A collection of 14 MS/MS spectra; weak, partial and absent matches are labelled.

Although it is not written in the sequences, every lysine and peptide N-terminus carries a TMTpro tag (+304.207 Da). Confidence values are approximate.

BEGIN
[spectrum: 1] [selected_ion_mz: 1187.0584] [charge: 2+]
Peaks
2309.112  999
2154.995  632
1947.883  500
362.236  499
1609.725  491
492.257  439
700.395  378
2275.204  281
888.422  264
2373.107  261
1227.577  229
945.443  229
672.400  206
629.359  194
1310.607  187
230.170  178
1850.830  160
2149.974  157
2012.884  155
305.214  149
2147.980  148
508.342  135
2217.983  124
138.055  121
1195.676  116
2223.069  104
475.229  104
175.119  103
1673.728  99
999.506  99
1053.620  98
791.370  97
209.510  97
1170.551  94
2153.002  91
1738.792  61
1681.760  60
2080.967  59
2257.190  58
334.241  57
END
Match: GPP[+15.9949]GAP[+15.9949]GEM[+15.9949]GPQGPP[+15.9949]GEP[+15.9949]GFR, probability 70%
Assignments: y(1)+ +R 175.119 | y(4)+ +P[+15.9949]GF 492.257 | y(7)+ +P[+15.9949]GE 791.370 | y(8)+ +P 888.422 | y(9)+ +G 945.443 | y(11)+ +PQ 1170.551 | y(12)+ +G 1227.577 | y(16)+ 1673.728 | b(1)+ +G 362.236 | b(4)+ +PP[+15.9949]G 629.359 | b(5)+ +A 700.395 | b(8)+ +P[+15.9949]GE 999.506 | y(4)-NH3+ 475.229 | y(13)-CH4SO+ 1310.607 | y(16)-CH4SO+ 1609.725 | y(19)-CH4SO+ 1850.830 | y(20)-CH4SO+ 1947.883 | a(1)+ 334.241 | a(5)+ 672.400 | precursor+ 2373.107 | whole tag 305.214

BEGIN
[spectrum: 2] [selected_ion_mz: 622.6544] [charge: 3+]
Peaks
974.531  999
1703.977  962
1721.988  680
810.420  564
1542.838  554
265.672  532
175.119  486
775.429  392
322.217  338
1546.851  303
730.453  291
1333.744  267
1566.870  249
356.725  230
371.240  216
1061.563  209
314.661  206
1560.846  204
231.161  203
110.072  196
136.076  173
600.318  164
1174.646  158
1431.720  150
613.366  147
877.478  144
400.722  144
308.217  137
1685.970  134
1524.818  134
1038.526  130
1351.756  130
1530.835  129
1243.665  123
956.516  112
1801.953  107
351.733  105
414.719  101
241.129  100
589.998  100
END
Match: RS[+79.9663]LSPTYIELM[+15.9949]R, probability 98%
Organism: Homo sapiens
Assignments: y(1)+ +R 175.119 | y(8)+ 1038.526 | b(1)++ +R 231.161 | b(2)++ +S[+79.9663] 314.661 | b(4)++ +LS 414.719 | b(9)+ 1431.720 | y(3)-CH4SO+ 371.240 | y(5)-CH4SO+ 613.366 | y(7)-CH4SO+ 877.478 | y(8)-CH4SO+ 974.531 | y(9)-CH4SO+ 1061.563 | y(10)-CH4SO+ 1174.646 | b(2)-H3PO4++ 265.672 | b(3)-H3PO4++ 322.217 | b(4)-H3PO4+ 730.453 | b(4)-H2O+ 810.420 | b(9)-H3PO4+ 1333.744 | a(2)+ 600.318 | precursor-H3PO4+++ 589.998 | Y immonium 136.076

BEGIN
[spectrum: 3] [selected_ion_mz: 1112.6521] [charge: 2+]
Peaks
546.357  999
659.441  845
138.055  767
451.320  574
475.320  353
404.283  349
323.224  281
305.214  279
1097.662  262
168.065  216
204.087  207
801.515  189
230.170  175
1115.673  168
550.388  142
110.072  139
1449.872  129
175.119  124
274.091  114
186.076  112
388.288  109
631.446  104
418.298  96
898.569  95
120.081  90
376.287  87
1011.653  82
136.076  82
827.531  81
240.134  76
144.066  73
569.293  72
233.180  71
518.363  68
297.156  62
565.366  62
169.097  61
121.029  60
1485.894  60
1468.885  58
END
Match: VAAIPAALPAQSS[+79.9663]IVK, probability 50%; or VAAIPAALPAQS[+79.9663]SIVK, probability 50%
Localization is not certain.
Organism: Homo sapiens
Assignments, assuming the first: y(1)+ +K 451.320 | y(2)+ +V 550.388 | b(1)+ +V 404.283 | b(2)+ +A 475.320 | b(3)+ +A 546.357 | b(4)+ +I 659.441 | b(6)+ +PA 827.531 | b(7)+ +A 898.569 | b(8)+ +L 1011.653 | y(8)-H3PO4+ 1115.673 | a(1)+ 376.287 | a(3)+ 518.363 | a(4)+ 631.446 | int(PA) 169.097 | int(PAA) 240.134 | int(PAQ) 297.156 | whole tag 305.214

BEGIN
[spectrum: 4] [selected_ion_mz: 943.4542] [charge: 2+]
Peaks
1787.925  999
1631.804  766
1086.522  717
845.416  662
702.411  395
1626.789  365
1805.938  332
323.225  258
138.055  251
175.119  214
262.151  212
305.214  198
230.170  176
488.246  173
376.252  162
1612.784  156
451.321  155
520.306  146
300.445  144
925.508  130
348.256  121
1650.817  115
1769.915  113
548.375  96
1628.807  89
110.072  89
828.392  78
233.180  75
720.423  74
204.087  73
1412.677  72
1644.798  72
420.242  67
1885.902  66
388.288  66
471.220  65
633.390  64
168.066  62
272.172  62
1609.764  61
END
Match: AGSISPGSPPY[+79.9663]PQ[+0.9840]SR, probability 75%
Assignments: y(1)+ +R 175.119 | y(2)+ +S 262.151 | y(4)+ +PQ[+0.9840] 488.246 | b(1)+ +A 376.252 | b(3)+ +GS 520.306 | b(4)+ +I 633.390 | b(5)+ +S 720.423 | y(4)-NH3+ 471.220 | b(5)-H2O+ 702.411 | a(1)+ 348.256 | precursor+ 1885.902 | whole tag 305.214

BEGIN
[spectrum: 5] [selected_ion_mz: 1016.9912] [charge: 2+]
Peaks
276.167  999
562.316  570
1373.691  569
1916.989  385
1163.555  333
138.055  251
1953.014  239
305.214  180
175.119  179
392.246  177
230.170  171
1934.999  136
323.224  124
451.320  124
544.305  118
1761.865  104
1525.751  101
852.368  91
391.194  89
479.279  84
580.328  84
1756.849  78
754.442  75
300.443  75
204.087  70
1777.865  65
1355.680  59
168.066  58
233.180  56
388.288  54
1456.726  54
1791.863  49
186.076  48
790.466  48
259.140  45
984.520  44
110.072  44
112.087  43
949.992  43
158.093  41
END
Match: SSTPLPT[+79.9663]ISSSAEN[+0.9840]TR, probability 65%
Assignments: y(1)+ +R 175.119 | y(2)+ +T 276.167 | y(3)+ +N[+0.9840] 391.194 | y(8)+ 852.368 | b(1)+ +S 392.246 | b(2)+ +S 479.279 | b(3)+ +T 580.328 | b(5)+ +PL 790.466 | b(10)+ 1355.680 | y(1)-NH3+ 158.093 | y(2)-NH3+ 259.140 | y(14)-H3PO4+ 1456.726 | b(3)-H2O+ 562.316 | R-NH3 immonium 112.087 | whole tag 305.214

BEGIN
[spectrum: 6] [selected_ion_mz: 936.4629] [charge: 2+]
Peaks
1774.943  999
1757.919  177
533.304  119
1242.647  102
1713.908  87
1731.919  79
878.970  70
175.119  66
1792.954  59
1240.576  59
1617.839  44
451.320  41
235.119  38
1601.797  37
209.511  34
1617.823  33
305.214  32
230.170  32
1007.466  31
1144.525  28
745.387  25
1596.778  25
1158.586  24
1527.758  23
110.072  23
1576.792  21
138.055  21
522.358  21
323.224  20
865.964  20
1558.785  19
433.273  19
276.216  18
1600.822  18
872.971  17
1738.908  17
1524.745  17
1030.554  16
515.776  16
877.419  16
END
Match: S[+79.9663]LEEGARPDVSATR, probability 80%
Assignments: y(1)+ +R 175.119 | y(5)+ 533.304 | y(7)+ +PD 745.387 | y(11)+ 1158.586 | whole tag 305.214

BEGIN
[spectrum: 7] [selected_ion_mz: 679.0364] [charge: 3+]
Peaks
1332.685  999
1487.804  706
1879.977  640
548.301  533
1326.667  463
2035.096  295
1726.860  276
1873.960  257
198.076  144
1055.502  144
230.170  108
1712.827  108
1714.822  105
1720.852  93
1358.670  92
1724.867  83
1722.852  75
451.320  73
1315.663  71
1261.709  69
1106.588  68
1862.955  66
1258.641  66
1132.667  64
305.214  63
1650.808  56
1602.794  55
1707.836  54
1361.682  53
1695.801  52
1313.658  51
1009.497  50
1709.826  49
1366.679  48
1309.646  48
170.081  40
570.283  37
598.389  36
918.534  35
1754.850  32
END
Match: none found

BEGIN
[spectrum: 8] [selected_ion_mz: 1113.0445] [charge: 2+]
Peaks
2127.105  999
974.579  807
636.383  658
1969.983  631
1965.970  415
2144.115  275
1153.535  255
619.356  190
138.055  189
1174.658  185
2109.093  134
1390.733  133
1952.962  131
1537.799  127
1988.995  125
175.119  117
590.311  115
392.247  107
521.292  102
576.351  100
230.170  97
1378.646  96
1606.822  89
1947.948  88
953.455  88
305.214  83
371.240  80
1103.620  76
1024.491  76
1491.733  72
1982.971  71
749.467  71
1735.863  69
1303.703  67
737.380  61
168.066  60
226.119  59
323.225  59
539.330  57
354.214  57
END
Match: S[+79.9663]Q[+0.9840]SFSEAEPQLPPAPVR, probability 90%
Organism: Homo sapiens
Assignments: y(1)+ +R 175.119 | y(3)+ +PV 371.240 | y(5)+ +PA 539.330 | y(6)+ +P 636.383 | y(7)+ +L 749.467 | y(9)+ +PQ 974.579 | y(10)+ +E 1103.620 | y(11)+ +A 1174.658 | y(12)+ +E 1303.703 | y(13)+ +S 1390.733 | y(14)+ +F 1537.799 | y(3)-NH3+ 354.214 | y(6)-NH3+ 619.356 | y(15)-H2O+ 1606.822 | y(16)-H2O+ 1735.863 | b(3)-H3PO4+ 590.311 | b(4)-H3PO4+ 737.380 | b(6)-H3PO4+ 953.455 | b(7)-H3PO4+ 1024.491 | b(8)-H3PO4+ 1153.535 | b(10)-H3PO4+ 1378.646 | b(11)-H3PO4+ 1491.733 | int(PQ) 226.119 | whole tag 305.214

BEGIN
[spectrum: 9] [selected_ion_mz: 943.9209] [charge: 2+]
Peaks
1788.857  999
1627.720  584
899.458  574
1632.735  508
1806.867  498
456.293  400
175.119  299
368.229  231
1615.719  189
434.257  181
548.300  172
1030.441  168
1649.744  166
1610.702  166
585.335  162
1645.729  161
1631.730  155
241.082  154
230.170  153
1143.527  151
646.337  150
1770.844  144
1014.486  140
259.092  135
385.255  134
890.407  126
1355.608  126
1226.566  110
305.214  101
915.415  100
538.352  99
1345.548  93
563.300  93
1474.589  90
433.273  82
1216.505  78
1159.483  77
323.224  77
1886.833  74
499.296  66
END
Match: EET[+79.9663]EDANEEAPLR, probability 99%
Organism: Homo sapiens
Peptide ends: one end was not made by the enzyme
Assignments: y(1)+ +R 175.119 | y(3)+ +PL 385.255 | y(4)+ +A 456.293 | y(5)+ +E 585.335 | y(8)+ +ANE 899.458 | y(9)+ +D 1014.486 | y(10)+ +E 1143.527 | b(1)+ +E 434.257 | b(2)+ +E 563.300 | y(3)-NH3+ 368.229 | y(11)-H3PO4+ 1226.566 | y(12)-H3PO4+ 1355.608 | b(3)-H3PO4+ 646.337 | b(5)-H3PO4+ 890.407 | precursor+ 1886.833 | whole tag 305.214

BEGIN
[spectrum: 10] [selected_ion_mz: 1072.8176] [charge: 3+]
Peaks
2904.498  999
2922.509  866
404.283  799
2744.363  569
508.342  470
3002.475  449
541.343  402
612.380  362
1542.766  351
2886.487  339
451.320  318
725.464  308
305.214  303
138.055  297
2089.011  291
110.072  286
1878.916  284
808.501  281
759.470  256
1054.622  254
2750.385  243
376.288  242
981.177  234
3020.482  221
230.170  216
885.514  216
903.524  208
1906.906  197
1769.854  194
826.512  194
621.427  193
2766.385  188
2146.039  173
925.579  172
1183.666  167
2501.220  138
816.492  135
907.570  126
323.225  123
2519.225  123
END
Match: VHALTVEEEDDSAS[+79.9663]HLS[+79.9663]GSS[+79.9663]LGK, probability 25%; or VHALTVEEEDDSASHLS[+79.9663]GS[+79.9663]S[+79.9663]LGK, probability 20%; or VHALTVEEEDDS[+79.9663]ASHLS[+79.9663]GSS[+79.9663]LGK, probability 15%; or VHALTVEEEDDSAS[+79.9663]HLSGS[+79.9663]S[+79.9663]LGK, probability 10%
Localization is not certain.
Assignments, assuming the first: y(1)+ +K 451.320 | y(2)+ +G 508.342 | y(3)+ +L 621.427 | b(1)+ +V 404.283 | b(2)+ +H 541.343 | b(3)+ +A 612.380 | b(4)+ +L 725.464 | b(5)+ +T 826.512 | b(6)+ +V 925.579 | b(7)+ +E 1054.622 | b(8)+ +E 1183.666 | b(11)+ +EDD 1542.766 | b(5)-H2O+ 808.501 | b(6)-H2O+ 907.570 | b(14)-H3PO4+ 1769.854 | b(15)-H3PO4+ 1906.906 | a(1)+ 376.288 | H immonium 110.072 | whole tag 305.214

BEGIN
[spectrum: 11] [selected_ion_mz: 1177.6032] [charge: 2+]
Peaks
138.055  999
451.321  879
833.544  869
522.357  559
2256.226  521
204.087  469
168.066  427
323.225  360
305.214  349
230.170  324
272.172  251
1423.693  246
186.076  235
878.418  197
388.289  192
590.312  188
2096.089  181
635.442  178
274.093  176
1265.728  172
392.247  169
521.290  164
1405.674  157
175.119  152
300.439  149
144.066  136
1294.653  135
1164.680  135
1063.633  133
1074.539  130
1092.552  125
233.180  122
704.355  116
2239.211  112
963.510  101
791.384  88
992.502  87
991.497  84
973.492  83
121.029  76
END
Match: SESNSSITT[+79.9663]TQ[+0.9840]PTIAK, probability 85%
Organism: Homo sapiens
Assignments: y(1)+ +K 451.321 | y(2)+ +A 522.357 | y(3)+ +I 635.442 | y(5)+ +PT 833.544 | y(7)+ +TQ[+0.9840] 1063.633 | b(1)+ +S 392.247 | b(2)+ +E 521.290 | b(3)-H2O+ 590.312 | b(4)-H2O+ 704.355 | b(5)-H2O+ 791.384 | b(6)-H2O+ 878.418 | b(7)-H2O+ 991.497 | b(8)-H2O+ 1092.552 | b(10)-H3PO4+ 1294.653 | b(11)-H3PO4+ 1423.693 | whole tag 305.214 | b(7)-H2O+ isotope 992.502

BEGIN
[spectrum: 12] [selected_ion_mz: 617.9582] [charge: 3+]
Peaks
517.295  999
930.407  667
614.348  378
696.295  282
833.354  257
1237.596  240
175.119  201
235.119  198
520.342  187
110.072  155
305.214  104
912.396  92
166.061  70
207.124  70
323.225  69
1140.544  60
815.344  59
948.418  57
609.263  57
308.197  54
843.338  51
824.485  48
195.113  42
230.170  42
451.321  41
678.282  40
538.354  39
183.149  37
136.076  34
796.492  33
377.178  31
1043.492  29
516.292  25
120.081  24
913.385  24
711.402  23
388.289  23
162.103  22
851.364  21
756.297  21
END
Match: PDPPIPHSYS[+79.9663]SDR, probability 85%; or PDPPIPHS[+79.9663]YSSDR, probability 10%; or PDPPIPHSYSS[+79.9663]DR, probability 5%
Localization is not certain.
Organism: Homo sapiens
Peptide ends: one end was not made by the enzyme
Assignments, assuming the first: y(1)+ +R 175.119 | y(3)+ +SD 377.178 | b(2)+ +PD 517.295 | b(3)+ +P 614.348 | b(4)+ +P 711.402 | b(5)+ +I 824.485 | y(5)-H3PO4+ 609.263 | y(6)-H3PO4+ 696.295 | y(7)-H3PO4+ 833.354 | y(8)-H3PO4+ 930.407 | y(9)-H3PO4+ 1043.492 | y(10)-H3PO4+ 1140.544 | y(11)-H3PO4+ 1237.596 | a(5)+ 796.492 | int(PP) 195.113 | int(PH-CO) 207.124 | int(PH) 235.119 | int(PPI) 308.197 | H immonium 110.072 | Y immonium 136.076 | whole tag 305.214

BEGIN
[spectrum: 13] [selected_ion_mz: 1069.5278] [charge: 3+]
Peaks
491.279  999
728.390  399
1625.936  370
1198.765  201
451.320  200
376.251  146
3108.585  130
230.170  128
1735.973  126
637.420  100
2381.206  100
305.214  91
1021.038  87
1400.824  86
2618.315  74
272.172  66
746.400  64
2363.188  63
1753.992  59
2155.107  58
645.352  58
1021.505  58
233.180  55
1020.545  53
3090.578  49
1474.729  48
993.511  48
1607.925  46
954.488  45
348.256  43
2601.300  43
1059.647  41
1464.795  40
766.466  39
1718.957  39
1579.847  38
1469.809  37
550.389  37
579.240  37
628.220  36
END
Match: ADPGT[+79.9663]PEN[+0.9840]GNDQPQSDKESVK, probability 75%; or ADPGT[+79.9663]PENGN[+0.9840]DQPQSDKESVK, probability 10%
Organism: Homo sapiens
Assignments, assuming the first: y(1)+ +K 451.320 | y(2)+ +V 550.389 | y(3)+ +S 637.420 | y(4)+ +E 766.466 | y(5)+ +K 1198.765 | y(7)+ +SD 1400.824 | y(9)+ +PQ 1625.936 | y(10)+ +Q 1753.992 | y(13)++ +GND 1020.545 | y(14)+ +N[+0.9840] 2155.107 | y(16)+ +PE 2381.206 | b(1)+ +A 376.251 | b(2)+ +D 491.279 | b(4)+ +PG 645.352 | y(9)-H2O+ 1607.925 | y(10)-H2O+ 1735.973 | y(16)-H2O+ 2363.188 | y(19)-H3PO4+ 2618.315 | b(5)-H3PO4+ 728.390 | b(7)-H3PO4+ 954.488 | a(1)+ 348.256 | int(PEN[+0.9840]GND) 628.220 | whole tag 305.214 | y(13)++ isotope 1021.038

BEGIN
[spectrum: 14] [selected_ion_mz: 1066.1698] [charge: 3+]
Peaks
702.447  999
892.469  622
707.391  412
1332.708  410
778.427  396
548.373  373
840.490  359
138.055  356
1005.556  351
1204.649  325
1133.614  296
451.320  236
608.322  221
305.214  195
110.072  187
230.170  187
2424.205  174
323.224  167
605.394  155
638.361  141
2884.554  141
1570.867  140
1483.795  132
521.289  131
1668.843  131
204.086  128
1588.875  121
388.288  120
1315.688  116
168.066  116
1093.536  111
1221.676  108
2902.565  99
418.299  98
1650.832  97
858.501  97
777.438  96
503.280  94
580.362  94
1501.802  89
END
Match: SESVANLQAQPS[+79.9663]LNS[+79.9663]IHSS[+79.9663]PGPK, probability 75%; or SESVANLQAQPS[+79.9663]LNS[+79.9663]IHS[+79.9663]SPGPK, probability 20%
Localization is not certain.
Organism: Homo sapiens
Assignments, assuming the first: y(1)+ +K 451.320 | y(2)+ +P 548.373 | y(3)+ +G 605.394 | y(4)+ +P 702.447 | y(7)+ +HSS[+79.9663] 1093.536 | b(2)+ +SE 521.289 | b(3)+ +S 608.322 | b(4)+ +V 707.391 | b(5)+ +A 778.427 | b(6)+ +N 892.469 | b(7)+ +L 1005.556 | b(8)+ +Q 1133.614 | b(9)+ +A 1204.649 | b(10)+ +Q 1332.708 | y(6)-H3PO4+ 858.501 | b(2)-H2O+ 503.280 | b(10)-NH3+ 1315.688 | H immonium 110.072 | whole tag 305.214

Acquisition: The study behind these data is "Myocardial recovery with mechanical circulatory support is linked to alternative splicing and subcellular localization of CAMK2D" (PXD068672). The biological source of the sample is Homo sapiens. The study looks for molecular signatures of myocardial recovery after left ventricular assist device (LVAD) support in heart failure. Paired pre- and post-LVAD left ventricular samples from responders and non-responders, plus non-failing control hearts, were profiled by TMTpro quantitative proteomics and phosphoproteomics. The digesting enzyme was trypsin. MS used: Q Exactive HF-X. Where isotope peaks gave a fragment's charge, it was converted to its singly charged m/z.